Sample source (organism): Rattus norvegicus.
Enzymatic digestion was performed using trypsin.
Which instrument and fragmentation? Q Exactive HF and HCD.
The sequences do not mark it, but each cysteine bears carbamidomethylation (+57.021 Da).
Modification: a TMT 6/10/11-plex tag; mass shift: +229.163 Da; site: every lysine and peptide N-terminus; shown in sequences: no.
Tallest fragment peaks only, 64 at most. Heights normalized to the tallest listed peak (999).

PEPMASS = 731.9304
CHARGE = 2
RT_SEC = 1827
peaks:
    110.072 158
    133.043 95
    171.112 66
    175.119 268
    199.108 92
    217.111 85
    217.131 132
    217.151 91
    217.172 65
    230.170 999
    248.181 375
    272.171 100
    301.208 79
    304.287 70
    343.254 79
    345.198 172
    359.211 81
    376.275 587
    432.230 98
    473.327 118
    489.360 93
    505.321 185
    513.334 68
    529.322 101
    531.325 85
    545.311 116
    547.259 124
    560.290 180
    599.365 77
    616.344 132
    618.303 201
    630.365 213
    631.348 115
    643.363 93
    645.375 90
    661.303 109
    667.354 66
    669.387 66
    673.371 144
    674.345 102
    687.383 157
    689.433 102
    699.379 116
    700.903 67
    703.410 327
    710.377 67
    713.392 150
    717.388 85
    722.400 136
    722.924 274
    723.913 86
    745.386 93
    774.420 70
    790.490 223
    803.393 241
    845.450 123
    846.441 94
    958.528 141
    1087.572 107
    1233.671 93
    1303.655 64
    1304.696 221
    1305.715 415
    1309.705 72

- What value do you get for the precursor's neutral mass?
  Taking the proton mass 1.00728 off the m/z and then multiplying by 2 gives 1461.846 Da.

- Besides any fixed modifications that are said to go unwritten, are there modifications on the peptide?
  No, there is none to report.

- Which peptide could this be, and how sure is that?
  DSQITAIEK
Estimated confidence: 99%

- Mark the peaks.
  230.170	intact tag
345.198	b1
376.275	y1
432.230	b2
505.321	y2
560.290	b3
645.375	a4
673.371	b4
689.433	y4
722.924	p-18^2
774.420	b5
790.490	y5
845.450	b6
958.528	b7
1087.572	b8

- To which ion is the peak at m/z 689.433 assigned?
  m/z 689.433, ion y4, the last 4 residues (AIEK), charge 1+.

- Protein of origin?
  RNA polymerase II-associated factor 1 homolog (Paf1, Q4V886), residues 173 to 181.